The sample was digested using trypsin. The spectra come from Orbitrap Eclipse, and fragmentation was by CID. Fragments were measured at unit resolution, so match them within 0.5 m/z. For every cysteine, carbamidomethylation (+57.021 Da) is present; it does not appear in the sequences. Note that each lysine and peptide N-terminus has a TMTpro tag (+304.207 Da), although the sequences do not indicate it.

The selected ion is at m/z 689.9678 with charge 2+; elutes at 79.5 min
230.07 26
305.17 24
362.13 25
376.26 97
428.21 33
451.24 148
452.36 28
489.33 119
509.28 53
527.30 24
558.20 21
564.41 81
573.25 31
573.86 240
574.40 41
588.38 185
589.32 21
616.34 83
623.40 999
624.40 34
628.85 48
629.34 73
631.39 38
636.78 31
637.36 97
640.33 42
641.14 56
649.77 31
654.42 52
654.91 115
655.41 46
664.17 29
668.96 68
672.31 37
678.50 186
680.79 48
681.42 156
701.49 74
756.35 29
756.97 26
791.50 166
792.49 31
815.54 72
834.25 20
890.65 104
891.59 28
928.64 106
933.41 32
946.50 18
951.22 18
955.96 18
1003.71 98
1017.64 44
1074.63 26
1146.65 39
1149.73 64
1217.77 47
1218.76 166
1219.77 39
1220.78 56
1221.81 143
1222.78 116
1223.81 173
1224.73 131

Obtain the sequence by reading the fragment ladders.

The precursor, m/z 689.9678 with charge state 2+, has neutral mass 1377.921 Da.

With water plus a proton (19.018) as the starting point, the y ladder from the C-terminus reads:
y1 451.24: +432.22 = K(+304.21)
y2 564.41: +113.17 = L/I
y3 678.50: +114.09 = N
y4 791.50: +113.00 = L/I
y5 890.65: +99.15 = V
y6 1003.71: +113.06 = L/I
The gap from the last y ion to the whole peptide (MH+) is 375.22, which corresponds to A with the terminal +304.21

b ladder as read from the N-terminus, with a proton (1.007) as the base:
b1 376.26: +375.25 = A with the terminal +304.21
b2 489.33: +113.07 = L/I
b3 588.38: +99.05 = V
b4 701.49: +113.11 = L/I
b5 815.54: +114.05 = N
b6 928.64: +113.10 = L/I
Step from the last b ion to MH+ less water: 432.28 = K(+304.21)

The peptide in the match is ALVINLK, at 1377.920 Da by calculation. Telling L from I takes more than these masses.

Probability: 99%
Fragment annotation: y1 at 451.24 | y2 at 564.41 | y3 at 678.50 | y4 at 791.50 | y5 at 890.65 | y6 at 1003.71 | b1 at 376.26 | b2 at 489.33 | b3 at 588.38 | b4 at 701.49 | b5 at 815.54 | b6 at 928.64 | y1+i at 452.36 | b3+i at 589.32 | y4+i at 792.49 | y5+i at 891.59